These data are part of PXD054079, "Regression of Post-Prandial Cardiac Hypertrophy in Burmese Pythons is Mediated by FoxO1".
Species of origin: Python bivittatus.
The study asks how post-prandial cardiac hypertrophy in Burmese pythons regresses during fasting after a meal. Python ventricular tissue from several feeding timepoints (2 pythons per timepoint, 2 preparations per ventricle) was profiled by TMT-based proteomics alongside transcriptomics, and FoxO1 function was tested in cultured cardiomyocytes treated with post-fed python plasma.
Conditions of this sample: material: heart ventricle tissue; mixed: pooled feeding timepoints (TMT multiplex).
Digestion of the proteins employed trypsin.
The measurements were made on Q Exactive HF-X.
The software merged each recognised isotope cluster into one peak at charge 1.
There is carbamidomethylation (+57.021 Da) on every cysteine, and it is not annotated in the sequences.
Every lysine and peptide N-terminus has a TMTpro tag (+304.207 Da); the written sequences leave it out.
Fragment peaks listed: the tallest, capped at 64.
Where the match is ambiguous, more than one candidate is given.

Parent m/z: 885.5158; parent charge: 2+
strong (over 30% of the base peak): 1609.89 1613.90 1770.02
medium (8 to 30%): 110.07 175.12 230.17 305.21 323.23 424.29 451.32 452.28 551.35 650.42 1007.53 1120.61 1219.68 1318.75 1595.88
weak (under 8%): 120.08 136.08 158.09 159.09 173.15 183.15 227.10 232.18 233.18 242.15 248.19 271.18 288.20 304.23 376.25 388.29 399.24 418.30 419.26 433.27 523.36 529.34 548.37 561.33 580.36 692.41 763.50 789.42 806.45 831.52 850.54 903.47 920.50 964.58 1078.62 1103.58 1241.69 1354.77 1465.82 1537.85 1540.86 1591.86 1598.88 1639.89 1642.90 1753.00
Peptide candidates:
1. FVVLSNNYLQIR, probability 99%
Molecular formula: C76[13C]7H133N19[15N]2O21; Mass error: +0.6 ppm; Cleavages seen: 11 of 11; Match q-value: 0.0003; Species: Python bivittatus; Observed mass: 1769.017 Da; Order not fixed by the main ion series: none
Marked peaks: Imm-F = 120.08, Imm-Y = 136.08, y1-NH3 = 158.09, y1 = 175.12, y2-NH3 = 271.18, y2 = 288.20, intact tag = 305.21, y3-NH3 = 399.24, a1 = 424.29, b1 = 452.28, a2 = 523.36, y4 = 529.34, b2 = 551.35, b3 = 650.42, y5 = 692.41, b4 = 763.50, y6-NH3 = 789.42, y6 = 806.45, b5 = 850.54, y7-NH3 = 903.47, y7 = 920.50, b6 = 964.58, y8 = 1007.53, b7 = 1078.62, y9-NH3 = 1103.58, y9 = 1120.61, y10 = 1219.68, b8 = 1241.69, y11 = 1318.75, b9 = 1354.77, precursor = 1770.02